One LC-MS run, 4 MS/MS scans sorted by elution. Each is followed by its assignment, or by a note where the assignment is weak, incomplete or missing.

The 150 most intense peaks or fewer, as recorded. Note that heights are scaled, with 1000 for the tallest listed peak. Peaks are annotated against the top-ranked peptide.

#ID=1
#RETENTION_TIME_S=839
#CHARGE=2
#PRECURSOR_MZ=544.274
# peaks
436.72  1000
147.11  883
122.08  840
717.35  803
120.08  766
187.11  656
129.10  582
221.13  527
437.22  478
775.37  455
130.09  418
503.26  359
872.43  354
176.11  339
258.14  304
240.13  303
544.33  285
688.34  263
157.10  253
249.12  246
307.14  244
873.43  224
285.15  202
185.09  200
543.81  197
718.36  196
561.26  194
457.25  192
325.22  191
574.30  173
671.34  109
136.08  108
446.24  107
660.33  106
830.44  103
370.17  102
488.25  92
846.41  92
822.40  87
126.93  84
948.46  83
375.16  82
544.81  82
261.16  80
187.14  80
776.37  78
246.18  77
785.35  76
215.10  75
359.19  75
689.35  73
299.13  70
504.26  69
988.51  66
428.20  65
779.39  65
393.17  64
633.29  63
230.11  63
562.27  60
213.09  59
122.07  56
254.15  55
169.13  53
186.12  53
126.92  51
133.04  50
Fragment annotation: 436.72 = y(8)++ | 147.11 = y(1)+ | 187.11 = a(2)+ | 129.10 = y(1)-H2O+ | 437.22 = y(8)++ iso1 | 775.37 = y(7)+ | 130.09 = y(1)-NH3+ | 503.26 = y(4)+ | 872.43 = y(8)+ | 688.34 = y(6)+ | 307.14 = y(2)+ | 873.43 = y(8)+ iso1 | 574.30 = y(5)+ | 370.17 = PSNA internal | 776.37 = y(7)+ iso1 | 215.10 = b(2)+ | 689.35 = y(6)+ iso1 | 299.13 = PSN internal | 504.26 = y(4)+ iso1 | 428.20 = y(8)-NH3++ | 133.04 = immonium C(cam)
Interpretation: DVPSNAPVC[+57.0215]K with an M+1 precursor
Match confidence: high, 90%

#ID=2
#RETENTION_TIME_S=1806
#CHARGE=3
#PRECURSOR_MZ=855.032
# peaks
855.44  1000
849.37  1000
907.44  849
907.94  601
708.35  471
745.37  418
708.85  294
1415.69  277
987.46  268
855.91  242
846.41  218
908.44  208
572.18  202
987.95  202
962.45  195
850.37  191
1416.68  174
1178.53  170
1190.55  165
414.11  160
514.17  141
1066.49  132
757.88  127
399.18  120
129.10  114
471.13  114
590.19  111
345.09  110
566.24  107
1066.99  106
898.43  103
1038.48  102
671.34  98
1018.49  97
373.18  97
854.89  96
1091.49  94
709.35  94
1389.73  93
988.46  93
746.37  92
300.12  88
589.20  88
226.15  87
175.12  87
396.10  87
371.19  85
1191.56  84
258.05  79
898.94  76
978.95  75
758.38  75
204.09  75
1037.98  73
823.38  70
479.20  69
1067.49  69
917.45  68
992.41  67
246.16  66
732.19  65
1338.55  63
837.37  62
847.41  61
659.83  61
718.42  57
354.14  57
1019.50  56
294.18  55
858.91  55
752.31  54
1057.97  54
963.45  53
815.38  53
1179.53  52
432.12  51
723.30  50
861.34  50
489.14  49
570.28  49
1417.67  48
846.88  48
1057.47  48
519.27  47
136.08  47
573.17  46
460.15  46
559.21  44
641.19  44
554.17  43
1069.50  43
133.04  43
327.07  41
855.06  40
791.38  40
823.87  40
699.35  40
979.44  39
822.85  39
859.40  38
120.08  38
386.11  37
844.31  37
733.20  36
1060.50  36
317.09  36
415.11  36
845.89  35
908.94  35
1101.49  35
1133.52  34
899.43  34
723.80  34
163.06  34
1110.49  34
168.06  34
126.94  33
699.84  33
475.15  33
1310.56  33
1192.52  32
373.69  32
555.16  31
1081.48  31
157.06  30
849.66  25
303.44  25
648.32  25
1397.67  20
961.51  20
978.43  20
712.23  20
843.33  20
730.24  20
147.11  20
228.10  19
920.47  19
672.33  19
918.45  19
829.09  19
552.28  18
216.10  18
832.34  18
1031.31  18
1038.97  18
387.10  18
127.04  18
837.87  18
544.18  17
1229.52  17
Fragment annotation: 849.37 = p-NH3+++ | 907.44 = y(17)++ | 907.94 = y(17)++ iso1 | 708.35 = y(13)++ | 745.37 = y(6)+ | 708.85 = y(13)++ iso1 | 1415.69 = y(13)+ | 987.46 = y(18)++ | 846.41 = y(7)+ | 908.44 = y(17)++ iso2 | 572.18 = b(6)-H2O+ | 987.95 = y(18)++ iso1 | 1416.68 = y(13)+ iso1 | 1190.55 = y(11)+ | 414.11 = b(4)-H2O+ | 1066.49 = y(20)++ | 757.88 = y(14)++ | 399.18 = PSDV internal | 471.13 = b(5)-H2O+ | 590.19 = b(6)+ | 345.09 = b(3)+ | 1066.99 = y(20)++ iso1 | 898.43 = y(17)-H2O++ | 1038.48 = y(19)++ iso1 | 1018.49 = y(9)+ | 373.18 = y(6)++ | 709.35 = y(13)++ iso2 | 988.46 = y(18)++ iso2 | 746.37 = y(6)+ iso1 | 300.12 = PSD internal | 226.15 = PK internal | 175.12 = y(1)+ | 371.19 = TATP internal | 1191.56 = y(11)+ iso1 | 258.05 = b(2)+ | 898.94 = y(17)-H2O++ iso1 | 978.95 = y(18)-NH3++ | 758.38 = y(14)++ iso1 | 1037.98 = y(19)++ | 1067.49 = y(20)++ iso2 | 917.45 = y(8)+ | 847.41 = y(7)+ iso1 | 659.83 = y(12)++ | 1019.50 = y(9)+ iso1 | 858.91 = y(16)++ | 1057.97 = y(20)-H2O++ iso1 | 432.12 = b(4)+ | 489.14 = b(5)+ | 570.28 = PKGDTA internal | 1057.47 = y(20)-H2O++ | 519.27 = y(4)+ | 573.17 = b(6)-NH3+ | 460.15 = C[+57.0215]PSD internal | 133.04 = a(1)+ | 327.07 = b(3)-H2O+ | 699.35 = y(13)-H2O++ | 317.09 = a(3)+ | 415.11 = b(4)-H2O+ iso1 | 908.94 = y(17)++ iso3 | 1101.49 = y(21)-NH3++ | 1133.52 = y(10)+ | 899.43 = y(17)-H2O++ iso2 | 699.84 = y(13)-H2O++ iso1 | 373.69 = y(6)++ iso1 | 648.32 = y(5)+ | 1397.67 = y(13)-H2O+ | 978.43 = y(18)-H2O++ | 918.45 = y(8)+ iso1 | 1031.31 = b(10)-H2O+ | 1038.97 = y(19)++ iso2
Interpretation: C[+57.0215]N[-17.0265]SSGTC[+57.0215]PSDVPKGDTATPEC[+57.0215]ALR
Match confidence: moderate, 75%
Other candidates: something unlisted (very low, 25%)

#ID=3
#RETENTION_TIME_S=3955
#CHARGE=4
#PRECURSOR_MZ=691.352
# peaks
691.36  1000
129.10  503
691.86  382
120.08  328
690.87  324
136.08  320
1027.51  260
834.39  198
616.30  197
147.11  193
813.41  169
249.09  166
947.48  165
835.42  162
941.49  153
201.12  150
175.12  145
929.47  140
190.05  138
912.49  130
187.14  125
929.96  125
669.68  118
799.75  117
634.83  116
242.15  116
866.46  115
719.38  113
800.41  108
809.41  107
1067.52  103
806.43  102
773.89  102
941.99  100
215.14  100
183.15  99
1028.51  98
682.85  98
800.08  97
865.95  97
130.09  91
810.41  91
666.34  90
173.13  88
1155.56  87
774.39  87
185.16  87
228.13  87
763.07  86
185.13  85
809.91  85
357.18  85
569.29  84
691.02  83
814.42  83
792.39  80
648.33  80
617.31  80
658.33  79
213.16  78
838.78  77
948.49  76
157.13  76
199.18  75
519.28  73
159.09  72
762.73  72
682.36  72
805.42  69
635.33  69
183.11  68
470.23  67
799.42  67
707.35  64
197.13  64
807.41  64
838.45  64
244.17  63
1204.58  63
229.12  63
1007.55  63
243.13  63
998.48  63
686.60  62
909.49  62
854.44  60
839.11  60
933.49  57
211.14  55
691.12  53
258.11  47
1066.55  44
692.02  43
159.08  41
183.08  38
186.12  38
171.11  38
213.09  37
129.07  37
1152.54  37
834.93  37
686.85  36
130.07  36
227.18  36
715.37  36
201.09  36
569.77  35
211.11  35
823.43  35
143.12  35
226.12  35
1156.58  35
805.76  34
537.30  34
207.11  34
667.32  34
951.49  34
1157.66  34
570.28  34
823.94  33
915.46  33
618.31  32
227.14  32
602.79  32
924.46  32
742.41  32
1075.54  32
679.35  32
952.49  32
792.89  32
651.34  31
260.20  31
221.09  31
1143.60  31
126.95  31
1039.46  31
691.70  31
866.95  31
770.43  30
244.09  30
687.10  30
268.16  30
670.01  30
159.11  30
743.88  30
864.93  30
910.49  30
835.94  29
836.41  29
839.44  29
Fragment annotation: 834.39 = y(7)+ | 249.09 = b(2)+ | 947.48 = y(8)+ | 835.42 = b(15)-H2O++ | 175.12 = y(1)+ | 929.47 = y(8)-H2O+ | 866.46 = y(15)++ iso1 | 809.41 = y(14)++ | 773.89 = y(13)++ | 865.95 = y(15)++ | 810.41 = y(14)++ iso2 | 774.39 = y(13)++ iso1 | 809.91 = y(14)++ iso1 | 648.33 = y(5)+ | 948.49 = y(8)+ iso1 | 519.28 = y(4)+ | 1204.58 = y(10)+ | 686.85 = p-H2O++++ | 602.79 = y(10)++ | 1075.54 = y(9)+ | 221.09 = a(2)+ | 866.95 = y(15)++ iso2 | 687.10 = p-H2O++++ iso1
Interpretation: M[+15.9949]TVQALEN[+0.9840]KLATLQEQLDAESKER
Match confidence: low, 60%
Other candidates: M[+15.9949]TVQ[+0.9840]ALENKLATLQEQLDAESKER (very low, 20%); M[+15.9949]TVQALENKLATLQEQLDAESKER with an M+1 precursor (very low, 5%)
The 1 Da shift has two readings: isotope or deamidation.

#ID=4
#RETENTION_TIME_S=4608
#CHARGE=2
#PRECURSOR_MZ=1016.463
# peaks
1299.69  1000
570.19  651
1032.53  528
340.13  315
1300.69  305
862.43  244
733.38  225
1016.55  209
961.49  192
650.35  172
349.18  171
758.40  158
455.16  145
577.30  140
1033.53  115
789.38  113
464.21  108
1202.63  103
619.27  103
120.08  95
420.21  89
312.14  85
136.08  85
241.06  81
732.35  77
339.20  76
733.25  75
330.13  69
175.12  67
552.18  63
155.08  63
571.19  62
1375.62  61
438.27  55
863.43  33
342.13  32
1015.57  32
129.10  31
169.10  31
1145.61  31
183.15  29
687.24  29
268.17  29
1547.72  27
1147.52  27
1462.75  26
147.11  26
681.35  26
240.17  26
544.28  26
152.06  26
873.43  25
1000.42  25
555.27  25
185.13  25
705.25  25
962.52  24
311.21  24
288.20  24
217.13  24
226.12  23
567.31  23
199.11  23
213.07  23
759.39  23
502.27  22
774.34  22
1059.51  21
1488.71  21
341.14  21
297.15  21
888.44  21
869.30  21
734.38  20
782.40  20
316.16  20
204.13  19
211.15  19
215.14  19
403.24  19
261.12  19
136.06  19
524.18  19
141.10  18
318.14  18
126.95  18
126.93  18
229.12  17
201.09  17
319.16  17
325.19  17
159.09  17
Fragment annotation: 1299.69 = y(13)+ | 570.19 = b(5)+ | 1032.53 = y(10)+ | 340.13 = b(3)+ | 1300.69 = y(13)+ iso1 | 862.43 = y(8)+ | 733.38 = y(7)+ | 961.49 = y(9)+ | 650.35 = y(13)++ | 349.18 = y(3)+ | 455.16 = b(4)+ | 577.30 = y(5)+ | 1033.53 = y(10)+ iso1 | 464.21 = y(4)+ | 1202.63 = y(12)+ | 312.14 = a(3)+ | 136.08 = immonium Y | 241.06 = b(2)+ | 339.20 = PGIA internal | 733.25 = b(6)+ | 330.13 = VDD internal | 175.12 = y(1)+ | 552.18 = b(5)-H2O+ | 155.08 = PG internal | 571.19 = b(5)+ iso1 | 438.27 = PGIAV internal | 863.43 = y(8)+ iso1 | 1145.61 = y(11)+ | 268.17 = PGI internal | 1462.75 = y(14)+ | 185.13 = IA internal | 567.31 = PGIAVE internal | 213.07 = a(2)+ | 341.14 = b(3)+ iso1 | 869.30 = b(8)-H2O+ | 734.38 = y(7)+ iso1 | 261.12 = YP internal | 318.14 = YPG internal | 229.12 = VE internal
Interpretation: C[+39.9949]PVDDYPGIAVEGVLDSSR
Match confidence: low, 40%
Other candidates: something unlisted (low, 60%)

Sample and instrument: The proteins were cleaved with trypsin. Note that fragmentation was by HCD.